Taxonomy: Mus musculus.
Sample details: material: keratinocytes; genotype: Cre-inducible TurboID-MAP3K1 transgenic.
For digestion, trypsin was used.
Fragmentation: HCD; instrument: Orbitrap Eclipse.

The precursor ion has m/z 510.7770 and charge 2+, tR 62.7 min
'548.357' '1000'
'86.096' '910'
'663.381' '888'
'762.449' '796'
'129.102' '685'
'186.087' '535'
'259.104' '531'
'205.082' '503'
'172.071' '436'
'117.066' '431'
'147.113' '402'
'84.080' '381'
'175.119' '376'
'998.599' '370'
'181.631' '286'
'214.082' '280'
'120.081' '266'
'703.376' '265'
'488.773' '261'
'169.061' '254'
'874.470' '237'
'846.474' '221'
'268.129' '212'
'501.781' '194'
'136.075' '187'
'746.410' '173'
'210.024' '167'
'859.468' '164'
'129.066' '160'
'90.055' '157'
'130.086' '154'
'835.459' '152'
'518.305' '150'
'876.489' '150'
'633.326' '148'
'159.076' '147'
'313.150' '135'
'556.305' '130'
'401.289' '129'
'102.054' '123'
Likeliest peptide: (cam)-SNVDFLLR
Probability correct: 0.80
Peak identities: 86.10 imm. L/I, 117.07 a1, 120.08 imm. F, 175.12 y1, 259.10 b2, 401.29 y3, 548.36 y4, 663.38 y5, 762.45 y6, 859.47 y7-NH3, 876.49 y7